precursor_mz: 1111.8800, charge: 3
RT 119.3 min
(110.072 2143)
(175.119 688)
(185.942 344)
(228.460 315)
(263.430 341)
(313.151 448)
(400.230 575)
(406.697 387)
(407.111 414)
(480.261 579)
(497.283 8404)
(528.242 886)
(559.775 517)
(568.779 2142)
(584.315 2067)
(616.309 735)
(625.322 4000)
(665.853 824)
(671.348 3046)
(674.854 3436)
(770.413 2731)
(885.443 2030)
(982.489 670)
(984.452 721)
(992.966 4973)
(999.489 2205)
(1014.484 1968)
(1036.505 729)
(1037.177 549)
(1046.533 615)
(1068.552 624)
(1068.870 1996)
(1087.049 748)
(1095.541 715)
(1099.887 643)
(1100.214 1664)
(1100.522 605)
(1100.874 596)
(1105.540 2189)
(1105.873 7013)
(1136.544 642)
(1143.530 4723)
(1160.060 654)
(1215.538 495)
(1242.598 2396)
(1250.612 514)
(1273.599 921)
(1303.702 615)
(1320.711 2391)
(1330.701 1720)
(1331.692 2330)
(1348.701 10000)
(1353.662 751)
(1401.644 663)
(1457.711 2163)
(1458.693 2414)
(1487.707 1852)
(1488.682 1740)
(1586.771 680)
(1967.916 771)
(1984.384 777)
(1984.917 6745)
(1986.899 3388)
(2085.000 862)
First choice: EPGRPTPTYHLVPNTSQSQVEEDVSSPPQR as its M+1 isotope (probable, 90%)
Elemental formula: C142H222N42O51
From protein: Y+L amino acid transporter 2 (SLC7A6, Q92536)
Peak assignments: [(1348.70, "b12"), (497.28, "y4"), (1105.87, "prec-NH3+++"), (1984.92, "y18"), (992.97, "y18++"), (1143.53, "y10"), (625.32, "b11++"), (674.85, "b12++"), (671.35, "y6"), (770.41, "y7"), (1458.69, "b27-NH3++"), (1242.60, "y11"), (1320.71, "a12"), (999.49, "b9"), (1105.54, "prec-H2O+++"), (110.07, "immonium H"), (568.78, "b10++"), (584.32, "y5"), (885.44, "y8"), (1014.48, "y9"), (1330.70, "b12-H2O"), (1273.60, "b23-NH3++"), (528.24, "PNTSQ internal"), (665.85, "b12-H2O++"), (1087.05, "b20-NH3++"), (616.31, "b11-H2O++"), (984.45, "y18-NH3++"), (1095.54, "b20++"), (175.12, "y1"), (1160.06, "b21++"), (1136.54, "b10"), (480.26, "y4-NH3"), (400.23, "y3"), (559.78, "b10-H2O++"), (313.15, "PNT internal")]

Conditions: The material is from Homo sapiens. The sample: strain: HEK293T; material: cells; method: Q Exactive, data-dependent MS/MS. The proteins had been digested by trypsin. The technique used to fragment the peptides was HCD.